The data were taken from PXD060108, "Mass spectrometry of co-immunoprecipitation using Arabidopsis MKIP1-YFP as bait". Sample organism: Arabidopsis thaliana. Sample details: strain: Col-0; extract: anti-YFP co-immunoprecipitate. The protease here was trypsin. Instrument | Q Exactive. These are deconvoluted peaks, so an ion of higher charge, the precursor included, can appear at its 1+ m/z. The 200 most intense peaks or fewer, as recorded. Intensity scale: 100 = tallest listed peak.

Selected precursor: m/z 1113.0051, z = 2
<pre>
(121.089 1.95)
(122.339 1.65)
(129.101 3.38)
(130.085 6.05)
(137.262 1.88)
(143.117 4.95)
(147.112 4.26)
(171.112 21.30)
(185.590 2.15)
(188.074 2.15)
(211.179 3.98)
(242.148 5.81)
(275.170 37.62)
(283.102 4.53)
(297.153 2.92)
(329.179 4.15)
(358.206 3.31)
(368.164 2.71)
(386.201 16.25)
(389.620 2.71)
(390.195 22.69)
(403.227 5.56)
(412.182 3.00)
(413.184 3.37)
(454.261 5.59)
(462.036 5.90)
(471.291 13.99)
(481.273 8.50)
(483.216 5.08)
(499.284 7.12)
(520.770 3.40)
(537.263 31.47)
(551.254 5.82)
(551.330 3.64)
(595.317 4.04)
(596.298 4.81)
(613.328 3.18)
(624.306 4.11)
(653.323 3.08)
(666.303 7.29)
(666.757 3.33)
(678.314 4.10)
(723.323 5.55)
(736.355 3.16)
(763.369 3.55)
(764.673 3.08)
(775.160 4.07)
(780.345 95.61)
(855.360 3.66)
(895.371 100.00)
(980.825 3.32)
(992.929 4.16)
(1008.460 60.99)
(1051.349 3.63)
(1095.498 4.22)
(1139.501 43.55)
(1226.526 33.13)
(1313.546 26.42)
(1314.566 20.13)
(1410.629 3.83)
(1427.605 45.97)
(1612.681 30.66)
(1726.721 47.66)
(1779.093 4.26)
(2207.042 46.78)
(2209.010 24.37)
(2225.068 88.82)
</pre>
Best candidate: GLASGLNGQNSSMIDGGEFDGAK, probability 99%
Mods: none; Error: -4.9 ppm; Explained intensity: 67%; Cleavages seen: 18 of 22; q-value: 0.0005; Precursor neutral mass: 2223.996 Da
Peak annotations: 895.371 y_9, 780.345 y_8, 1008.460 y_10, 1726.721 y_17, 1427.605 y_14, 1139.501 y_11, 275.170 y_3, 1226.526 y_12, 537.263 y_5, 1612.681 y_16, 390.195 y_4, 171.112 b_2, 386.201 b_5, 471.291 a_6, 481.273 b_6-H2O, 666.303 y_6, 499.284 b_6, 130.085 y_1-NH3, 242.148 b_3, 723.323 y_7, 143.117 a_2, 596.298 b_7-NH3, 147.112 y_1, 329.179 b_4, 595.317 b_7-H2O, 129.101 y_1-H2O, 358.206 a_5, 613.328 b_7, 653.323 b_8-NH3